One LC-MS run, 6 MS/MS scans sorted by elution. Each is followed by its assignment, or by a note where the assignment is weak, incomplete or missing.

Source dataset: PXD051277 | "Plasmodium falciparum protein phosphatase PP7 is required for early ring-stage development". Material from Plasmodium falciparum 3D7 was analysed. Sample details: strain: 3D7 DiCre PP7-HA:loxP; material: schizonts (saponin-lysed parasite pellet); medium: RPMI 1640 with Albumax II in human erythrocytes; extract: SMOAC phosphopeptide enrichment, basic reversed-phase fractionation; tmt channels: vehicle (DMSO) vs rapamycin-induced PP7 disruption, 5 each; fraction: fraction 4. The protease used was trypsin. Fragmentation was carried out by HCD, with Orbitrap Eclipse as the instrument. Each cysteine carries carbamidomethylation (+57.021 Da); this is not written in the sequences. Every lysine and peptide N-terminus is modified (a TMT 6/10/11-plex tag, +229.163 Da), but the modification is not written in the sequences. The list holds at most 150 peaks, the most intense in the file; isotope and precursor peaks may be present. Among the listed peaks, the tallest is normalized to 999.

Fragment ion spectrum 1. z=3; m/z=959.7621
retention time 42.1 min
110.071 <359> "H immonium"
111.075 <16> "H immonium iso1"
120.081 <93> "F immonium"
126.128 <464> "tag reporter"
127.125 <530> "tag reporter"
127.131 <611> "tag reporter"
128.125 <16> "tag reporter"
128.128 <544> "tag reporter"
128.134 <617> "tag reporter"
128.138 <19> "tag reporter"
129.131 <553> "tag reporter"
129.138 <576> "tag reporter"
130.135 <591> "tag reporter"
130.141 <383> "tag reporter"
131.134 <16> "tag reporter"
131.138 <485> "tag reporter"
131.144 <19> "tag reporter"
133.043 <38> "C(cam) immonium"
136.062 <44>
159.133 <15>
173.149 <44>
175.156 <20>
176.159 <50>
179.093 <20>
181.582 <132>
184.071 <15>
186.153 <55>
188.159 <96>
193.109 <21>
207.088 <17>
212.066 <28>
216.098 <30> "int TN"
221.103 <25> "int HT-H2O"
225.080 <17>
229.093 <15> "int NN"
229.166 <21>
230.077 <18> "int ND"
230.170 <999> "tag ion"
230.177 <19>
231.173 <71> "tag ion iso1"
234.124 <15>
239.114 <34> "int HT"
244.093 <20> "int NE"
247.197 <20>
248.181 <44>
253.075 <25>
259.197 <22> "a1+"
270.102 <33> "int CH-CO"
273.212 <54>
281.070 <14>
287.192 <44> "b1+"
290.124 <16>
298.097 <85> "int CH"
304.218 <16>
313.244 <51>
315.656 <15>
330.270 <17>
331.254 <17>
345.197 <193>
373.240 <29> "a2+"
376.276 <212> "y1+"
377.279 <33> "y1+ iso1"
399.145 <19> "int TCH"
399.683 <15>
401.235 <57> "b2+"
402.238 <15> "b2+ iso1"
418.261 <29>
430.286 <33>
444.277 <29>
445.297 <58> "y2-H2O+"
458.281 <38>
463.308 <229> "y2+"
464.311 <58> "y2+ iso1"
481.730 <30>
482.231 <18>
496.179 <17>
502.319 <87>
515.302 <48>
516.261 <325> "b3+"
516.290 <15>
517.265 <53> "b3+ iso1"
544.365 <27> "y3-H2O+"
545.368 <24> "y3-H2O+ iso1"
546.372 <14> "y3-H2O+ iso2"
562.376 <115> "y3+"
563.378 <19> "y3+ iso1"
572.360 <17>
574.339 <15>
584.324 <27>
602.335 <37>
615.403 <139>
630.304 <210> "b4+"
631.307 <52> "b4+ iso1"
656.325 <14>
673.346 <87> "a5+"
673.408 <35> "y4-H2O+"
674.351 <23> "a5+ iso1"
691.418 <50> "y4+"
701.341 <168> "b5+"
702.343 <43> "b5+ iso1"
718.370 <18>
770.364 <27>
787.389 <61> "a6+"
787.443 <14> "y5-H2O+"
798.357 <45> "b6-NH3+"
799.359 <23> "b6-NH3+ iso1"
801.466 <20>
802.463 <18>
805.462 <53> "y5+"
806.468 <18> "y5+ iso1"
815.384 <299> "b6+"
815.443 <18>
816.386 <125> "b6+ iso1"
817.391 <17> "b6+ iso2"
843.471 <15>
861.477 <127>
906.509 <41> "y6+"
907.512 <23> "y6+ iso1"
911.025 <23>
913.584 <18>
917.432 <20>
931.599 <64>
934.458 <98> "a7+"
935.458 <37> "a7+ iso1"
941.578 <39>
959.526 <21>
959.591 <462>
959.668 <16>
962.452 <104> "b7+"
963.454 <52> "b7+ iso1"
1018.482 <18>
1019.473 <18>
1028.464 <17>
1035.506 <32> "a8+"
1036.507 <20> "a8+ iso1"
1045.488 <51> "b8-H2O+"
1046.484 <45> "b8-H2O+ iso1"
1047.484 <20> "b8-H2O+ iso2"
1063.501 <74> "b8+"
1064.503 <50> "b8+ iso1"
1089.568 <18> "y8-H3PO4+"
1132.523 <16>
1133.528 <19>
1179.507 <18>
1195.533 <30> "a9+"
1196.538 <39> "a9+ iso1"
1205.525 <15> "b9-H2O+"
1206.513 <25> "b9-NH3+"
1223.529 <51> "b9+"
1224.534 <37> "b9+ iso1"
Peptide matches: {"GNDNANFTCHTNNS[+79.9663]NTNEVSK as its M+1 isotope": "more likely than not, 75%", "GNDNANFTCHT[+79.9663]NNSNTNEVSK as its M+1 isotope": "less likely, 20%"}

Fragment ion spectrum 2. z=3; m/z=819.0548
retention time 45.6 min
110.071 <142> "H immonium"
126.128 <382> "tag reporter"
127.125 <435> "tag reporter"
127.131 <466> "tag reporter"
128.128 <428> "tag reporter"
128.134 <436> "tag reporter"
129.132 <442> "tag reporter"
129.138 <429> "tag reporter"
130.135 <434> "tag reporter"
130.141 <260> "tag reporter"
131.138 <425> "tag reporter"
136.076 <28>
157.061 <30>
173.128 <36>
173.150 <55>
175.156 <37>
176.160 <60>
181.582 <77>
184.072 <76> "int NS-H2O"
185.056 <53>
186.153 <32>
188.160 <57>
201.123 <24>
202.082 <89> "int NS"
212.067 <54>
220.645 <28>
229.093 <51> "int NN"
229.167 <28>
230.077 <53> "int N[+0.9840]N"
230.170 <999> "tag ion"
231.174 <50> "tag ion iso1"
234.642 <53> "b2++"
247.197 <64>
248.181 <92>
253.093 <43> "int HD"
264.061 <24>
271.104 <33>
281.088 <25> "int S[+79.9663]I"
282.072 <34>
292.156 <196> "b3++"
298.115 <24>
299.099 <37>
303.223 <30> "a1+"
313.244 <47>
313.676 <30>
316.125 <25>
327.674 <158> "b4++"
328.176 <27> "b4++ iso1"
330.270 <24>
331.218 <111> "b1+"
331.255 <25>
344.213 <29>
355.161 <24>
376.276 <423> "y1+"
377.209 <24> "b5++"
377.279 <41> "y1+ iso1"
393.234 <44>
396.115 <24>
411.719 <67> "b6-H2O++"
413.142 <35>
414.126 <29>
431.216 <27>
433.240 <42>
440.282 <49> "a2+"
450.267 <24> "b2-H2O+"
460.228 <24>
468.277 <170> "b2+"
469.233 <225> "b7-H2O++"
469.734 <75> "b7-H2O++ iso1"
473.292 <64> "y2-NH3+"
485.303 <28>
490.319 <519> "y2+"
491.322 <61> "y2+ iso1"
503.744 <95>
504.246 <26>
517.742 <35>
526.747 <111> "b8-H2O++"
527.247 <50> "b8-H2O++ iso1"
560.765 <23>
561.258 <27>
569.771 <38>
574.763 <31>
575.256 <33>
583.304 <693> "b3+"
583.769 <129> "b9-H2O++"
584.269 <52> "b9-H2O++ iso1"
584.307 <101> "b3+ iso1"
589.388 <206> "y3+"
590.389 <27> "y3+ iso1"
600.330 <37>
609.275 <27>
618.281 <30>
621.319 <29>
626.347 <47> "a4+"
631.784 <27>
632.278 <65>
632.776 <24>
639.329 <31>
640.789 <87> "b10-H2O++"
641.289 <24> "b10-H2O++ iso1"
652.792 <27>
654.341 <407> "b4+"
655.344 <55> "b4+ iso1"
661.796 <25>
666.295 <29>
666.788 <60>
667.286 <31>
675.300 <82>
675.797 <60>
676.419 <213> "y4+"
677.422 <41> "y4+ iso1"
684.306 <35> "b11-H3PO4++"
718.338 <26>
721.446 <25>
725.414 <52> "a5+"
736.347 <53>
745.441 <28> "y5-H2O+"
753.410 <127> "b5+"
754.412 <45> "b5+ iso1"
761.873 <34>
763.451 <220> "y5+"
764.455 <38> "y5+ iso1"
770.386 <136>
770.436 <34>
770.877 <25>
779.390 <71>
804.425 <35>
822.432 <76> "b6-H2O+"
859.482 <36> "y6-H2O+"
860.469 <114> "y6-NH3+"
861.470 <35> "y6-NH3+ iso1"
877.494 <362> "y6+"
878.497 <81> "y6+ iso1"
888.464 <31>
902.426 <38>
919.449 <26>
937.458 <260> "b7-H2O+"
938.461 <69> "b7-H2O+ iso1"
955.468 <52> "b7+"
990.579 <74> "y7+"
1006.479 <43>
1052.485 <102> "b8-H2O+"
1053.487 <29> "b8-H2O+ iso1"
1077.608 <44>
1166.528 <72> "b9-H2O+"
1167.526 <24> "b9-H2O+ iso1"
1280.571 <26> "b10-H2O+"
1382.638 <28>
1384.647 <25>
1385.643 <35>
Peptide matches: {"THDAVSDN[+0.9840]NNS[+79.9663]INSSVNK": "about even, 45%", "THDAVSDNN[+0.9840]NS[+79.9663]INSSVNK": "less likely, 20%", "THDAVSDNNN[+0.9840]S[+79.9663]INSSVNK": "less likely, 20%"}

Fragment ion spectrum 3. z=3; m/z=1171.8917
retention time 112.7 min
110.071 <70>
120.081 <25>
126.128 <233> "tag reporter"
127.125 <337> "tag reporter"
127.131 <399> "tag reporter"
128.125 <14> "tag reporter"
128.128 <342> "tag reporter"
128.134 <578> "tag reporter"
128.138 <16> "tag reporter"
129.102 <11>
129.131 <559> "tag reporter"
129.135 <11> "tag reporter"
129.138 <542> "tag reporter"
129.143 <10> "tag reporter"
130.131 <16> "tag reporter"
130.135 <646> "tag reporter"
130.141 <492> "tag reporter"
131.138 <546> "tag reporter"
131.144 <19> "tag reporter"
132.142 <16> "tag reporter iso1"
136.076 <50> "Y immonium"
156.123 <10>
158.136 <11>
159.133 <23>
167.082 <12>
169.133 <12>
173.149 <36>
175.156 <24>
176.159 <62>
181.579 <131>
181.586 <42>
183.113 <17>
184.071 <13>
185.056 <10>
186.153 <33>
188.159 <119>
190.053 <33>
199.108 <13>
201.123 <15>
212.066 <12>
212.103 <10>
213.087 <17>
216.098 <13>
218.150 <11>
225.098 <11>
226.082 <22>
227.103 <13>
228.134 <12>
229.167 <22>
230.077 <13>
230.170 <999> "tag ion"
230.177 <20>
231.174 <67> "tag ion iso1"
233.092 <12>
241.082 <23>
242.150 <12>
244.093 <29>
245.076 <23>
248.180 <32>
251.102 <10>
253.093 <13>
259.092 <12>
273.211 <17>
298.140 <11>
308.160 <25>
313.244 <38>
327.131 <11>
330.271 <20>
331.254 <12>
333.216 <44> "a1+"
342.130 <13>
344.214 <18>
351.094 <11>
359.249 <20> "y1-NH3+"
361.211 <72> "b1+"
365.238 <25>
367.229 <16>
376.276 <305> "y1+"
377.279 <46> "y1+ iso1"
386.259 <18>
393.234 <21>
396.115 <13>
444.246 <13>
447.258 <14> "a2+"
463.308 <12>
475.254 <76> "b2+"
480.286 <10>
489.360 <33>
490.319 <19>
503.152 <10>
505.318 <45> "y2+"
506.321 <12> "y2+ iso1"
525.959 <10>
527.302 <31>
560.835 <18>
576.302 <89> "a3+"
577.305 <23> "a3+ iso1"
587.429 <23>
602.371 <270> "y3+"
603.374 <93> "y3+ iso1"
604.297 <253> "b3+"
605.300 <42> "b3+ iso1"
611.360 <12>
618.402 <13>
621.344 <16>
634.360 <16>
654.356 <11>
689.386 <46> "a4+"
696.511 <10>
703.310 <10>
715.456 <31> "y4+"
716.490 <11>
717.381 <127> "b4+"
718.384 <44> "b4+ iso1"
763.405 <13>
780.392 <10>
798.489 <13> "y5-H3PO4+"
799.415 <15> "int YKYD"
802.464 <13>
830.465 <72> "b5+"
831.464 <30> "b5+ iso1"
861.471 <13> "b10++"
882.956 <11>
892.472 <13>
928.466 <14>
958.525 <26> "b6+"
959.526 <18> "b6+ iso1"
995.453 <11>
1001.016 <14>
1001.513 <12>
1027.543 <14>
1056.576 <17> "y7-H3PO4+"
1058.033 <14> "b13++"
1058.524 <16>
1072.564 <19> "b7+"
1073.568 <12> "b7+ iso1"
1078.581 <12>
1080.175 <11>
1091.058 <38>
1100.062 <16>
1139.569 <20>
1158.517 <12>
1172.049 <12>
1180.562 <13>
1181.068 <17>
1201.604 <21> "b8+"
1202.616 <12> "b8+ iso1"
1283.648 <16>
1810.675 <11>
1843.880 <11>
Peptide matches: {"MNEIIQNEYKYDDEDEET[+79.9663]IPEK as its M+1 isotope": "highly likely, 95%"}

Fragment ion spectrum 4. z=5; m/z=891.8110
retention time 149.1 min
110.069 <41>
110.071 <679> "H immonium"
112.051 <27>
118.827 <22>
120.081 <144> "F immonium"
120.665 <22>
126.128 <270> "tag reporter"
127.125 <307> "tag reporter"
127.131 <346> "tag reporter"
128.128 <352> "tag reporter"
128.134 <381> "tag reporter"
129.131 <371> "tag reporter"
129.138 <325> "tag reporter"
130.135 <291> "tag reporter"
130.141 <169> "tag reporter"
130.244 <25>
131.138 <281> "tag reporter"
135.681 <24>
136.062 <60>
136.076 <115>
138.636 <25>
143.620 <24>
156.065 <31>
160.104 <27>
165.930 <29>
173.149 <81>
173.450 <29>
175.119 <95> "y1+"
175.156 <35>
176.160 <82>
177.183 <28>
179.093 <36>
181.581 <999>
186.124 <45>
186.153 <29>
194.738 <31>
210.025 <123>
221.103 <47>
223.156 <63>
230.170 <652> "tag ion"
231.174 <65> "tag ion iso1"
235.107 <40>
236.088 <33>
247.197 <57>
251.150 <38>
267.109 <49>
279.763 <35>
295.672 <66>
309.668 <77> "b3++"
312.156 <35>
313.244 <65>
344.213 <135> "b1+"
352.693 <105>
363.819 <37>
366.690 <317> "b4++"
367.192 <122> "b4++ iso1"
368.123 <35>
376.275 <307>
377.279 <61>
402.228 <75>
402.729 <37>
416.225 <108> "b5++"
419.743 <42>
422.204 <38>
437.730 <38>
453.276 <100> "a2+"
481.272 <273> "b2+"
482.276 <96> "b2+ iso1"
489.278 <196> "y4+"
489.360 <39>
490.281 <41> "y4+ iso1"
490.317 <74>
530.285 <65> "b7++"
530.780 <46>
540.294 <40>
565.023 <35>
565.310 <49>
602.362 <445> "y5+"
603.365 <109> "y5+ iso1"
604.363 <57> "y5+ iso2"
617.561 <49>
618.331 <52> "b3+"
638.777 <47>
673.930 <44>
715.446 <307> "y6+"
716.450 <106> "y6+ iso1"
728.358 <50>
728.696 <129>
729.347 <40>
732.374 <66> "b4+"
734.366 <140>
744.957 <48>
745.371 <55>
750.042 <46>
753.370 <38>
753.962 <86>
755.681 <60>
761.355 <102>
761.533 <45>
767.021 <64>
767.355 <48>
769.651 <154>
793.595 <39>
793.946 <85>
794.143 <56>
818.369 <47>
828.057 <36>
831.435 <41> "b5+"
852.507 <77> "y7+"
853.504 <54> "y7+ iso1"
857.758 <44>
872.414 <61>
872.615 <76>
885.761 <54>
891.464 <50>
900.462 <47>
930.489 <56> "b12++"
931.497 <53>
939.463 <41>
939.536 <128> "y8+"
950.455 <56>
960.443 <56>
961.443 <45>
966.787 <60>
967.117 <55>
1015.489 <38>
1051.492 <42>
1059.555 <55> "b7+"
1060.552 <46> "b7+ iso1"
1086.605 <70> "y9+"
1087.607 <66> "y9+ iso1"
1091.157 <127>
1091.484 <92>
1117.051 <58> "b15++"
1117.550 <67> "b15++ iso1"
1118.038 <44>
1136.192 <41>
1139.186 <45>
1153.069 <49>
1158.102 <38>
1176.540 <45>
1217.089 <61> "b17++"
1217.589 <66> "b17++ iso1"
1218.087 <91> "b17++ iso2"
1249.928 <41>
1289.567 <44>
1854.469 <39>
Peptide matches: {"NHHNVLDAQEKDEEDAEHT[+79.9663]EDEEDFSHIISNIR as its M+1 isotope": "almost certain, 99%"}

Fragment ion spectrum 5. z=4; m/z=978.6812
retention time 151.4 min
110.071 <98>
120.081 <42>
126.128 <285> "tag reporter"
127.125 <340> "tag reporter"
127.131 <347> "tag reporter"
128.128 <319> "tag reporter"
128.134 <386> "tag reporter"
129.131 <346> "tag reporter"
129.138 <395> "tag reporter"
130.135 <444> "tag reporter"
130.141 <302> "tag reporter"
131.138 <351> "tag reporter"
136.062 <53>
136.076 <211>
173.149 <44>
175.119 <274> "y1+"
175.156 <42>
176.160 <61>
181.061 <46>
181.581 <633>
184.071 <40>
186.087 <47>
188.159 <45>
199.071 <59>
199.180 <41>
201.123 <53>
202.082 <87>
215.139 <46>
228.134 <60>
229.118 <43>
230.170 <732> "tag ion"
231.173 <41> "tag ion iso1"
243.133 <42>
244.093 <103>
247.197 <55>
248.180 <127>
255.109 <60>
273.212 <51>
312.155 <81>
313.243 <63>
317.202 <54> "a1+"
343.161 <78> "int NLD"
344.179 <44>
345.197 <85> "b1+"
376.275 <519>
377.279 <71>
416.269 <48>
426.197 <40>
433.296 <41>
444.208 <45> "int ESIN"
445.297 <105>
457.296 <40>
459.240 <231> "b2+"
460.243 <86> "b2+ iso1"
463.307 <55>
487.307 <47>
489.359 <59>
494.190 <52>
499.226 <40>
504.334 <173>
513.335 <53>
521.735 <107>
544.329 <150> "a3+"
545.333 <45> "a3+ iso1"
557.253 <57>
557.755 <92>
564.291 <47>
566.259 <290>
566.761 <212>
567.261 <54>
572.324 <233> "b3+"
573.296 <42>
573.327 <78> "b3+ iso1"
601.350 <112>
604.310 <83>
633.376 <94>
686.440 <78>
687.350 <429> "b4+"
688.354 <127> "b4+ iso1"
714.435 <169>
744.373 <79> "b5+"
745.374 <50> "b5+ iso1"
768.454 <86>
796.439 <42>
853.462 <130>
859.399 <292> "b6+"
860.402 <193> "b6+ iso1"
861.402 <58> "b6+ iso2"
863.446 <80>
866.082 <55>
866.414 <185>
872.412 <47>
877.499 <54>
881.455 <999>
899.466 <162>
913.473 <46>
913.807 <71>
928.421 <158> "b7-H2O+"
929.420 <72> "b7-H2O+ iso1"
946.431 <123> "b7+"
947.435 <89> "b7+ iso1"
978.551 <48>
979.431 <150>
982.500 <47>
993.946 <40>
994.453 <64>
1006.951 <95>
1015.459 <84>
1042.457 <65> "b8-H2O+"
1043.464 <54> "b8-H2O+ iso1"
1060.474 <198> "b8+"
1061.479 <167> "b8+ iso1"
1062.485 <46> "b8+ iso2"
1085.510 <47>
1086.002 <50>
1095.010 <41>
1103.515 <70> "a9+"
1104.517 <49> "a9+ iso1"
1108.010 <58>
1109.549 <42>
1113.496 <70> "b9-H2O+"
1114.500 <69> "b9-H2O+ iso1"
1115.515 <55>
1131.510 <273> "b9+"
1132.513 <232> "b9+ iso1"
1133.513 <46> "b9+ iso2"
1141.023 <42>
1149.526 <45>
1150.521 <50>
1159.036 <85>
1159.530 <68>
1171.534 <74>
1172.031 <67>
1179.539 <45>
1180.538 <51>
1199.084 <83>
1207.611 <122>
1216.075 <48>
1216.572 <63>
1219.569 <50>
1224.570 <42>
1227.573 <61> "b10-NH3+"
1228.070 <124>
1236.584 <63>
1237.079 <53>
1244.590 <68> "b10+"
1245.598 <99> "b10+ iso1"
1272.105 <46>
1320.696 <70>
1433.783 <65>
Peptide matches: {"DNLDGDSNAIIESINEVMNAEDASS[+79.9663]VS[+79.9663]ERRDR as its M+1 isotope": "less likely, 30%", "DNLDGDSNAIIESINEVMNAEDAS[+79.9663]SVS[+79.9663]ERRDR as its M+1 isotope": "less likely, 20%", "DNLDGDSNAIIES[+79.9663]INEVMNAEDASSVS[+79.9663]ERRDR as its M+1 isotope": "less likely, 15%", "DNLDGDSNAIIES[+79.9663]INEVMNAEDAS[+79.9663]SVSERRDR as its M+1 isotope": "less likely, 5%"}

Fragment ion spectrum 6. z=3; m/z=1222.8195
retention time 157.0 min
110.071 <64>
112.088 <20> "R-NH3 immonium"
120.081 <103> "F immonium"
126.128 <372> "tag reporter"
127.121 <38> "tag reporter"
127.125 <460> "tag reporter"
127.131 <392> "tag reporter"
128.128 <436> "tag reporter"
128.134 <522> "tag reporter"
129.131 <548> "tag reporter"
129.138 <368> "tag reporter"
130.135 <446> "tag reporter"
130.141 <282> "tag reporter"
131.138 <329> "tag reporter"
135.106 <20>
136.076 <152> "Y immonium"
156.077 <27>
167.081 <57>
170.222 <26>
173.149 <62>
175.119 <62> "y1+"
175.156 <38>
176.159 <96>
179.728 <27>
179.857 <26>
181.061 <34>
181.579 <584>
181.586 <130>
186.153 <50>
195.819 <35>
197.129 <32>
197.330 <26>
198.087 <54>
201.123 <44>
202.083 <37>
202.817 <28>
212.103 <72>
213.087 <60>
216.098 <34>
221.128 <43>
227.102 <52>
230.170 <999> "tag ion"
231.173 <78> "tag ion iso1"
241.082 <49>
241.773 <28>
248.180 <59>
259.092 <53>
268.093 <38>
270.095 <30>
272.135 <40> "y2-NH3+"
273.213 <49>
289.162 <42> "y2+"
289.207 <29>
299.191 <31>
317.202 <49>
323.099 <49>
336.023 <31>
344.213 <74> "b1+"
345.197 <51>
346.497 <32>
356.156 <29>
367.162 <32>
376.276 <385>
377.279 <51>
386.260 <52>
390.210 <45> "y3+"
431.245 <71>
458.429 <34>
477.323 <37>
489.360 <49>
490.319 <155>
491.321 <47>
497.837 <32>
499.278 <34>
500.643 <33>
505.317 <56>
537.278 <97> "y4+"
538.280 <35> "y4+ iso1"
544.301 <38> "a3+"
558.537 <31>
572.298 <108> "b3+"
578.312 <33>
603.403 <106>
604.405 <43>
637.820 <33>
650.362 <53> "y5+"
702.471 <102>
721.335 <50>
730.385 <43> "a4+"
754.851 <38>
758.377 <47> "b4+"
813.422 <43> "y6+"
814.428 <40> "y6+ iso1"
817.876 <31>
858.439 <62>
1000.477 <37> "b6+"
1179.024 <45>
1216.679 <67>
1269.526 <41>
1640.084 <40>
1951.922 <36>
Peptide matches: {"NNNWQNNS[+79.9663]FQNNSS[+79.9663]ES[+79.9663]NNQYYIFTNR": "less likely, 15%", "NNNWQNNS[+79.9663]FQNNS[+79.9663]SES[+79.9663]NNQYYIFTNR": "less likely, 10%", "NNNWQNNS[+79.9663]FQNNSSES[+79.9663]NNQY[+79.9663]YIFTNR": "less likely, 10%", "NNNWQNNS[+79.9663]FQNNS[+79.9663]S[+79.9663]ESNNQYYIFTNR": "less likely, 10%"}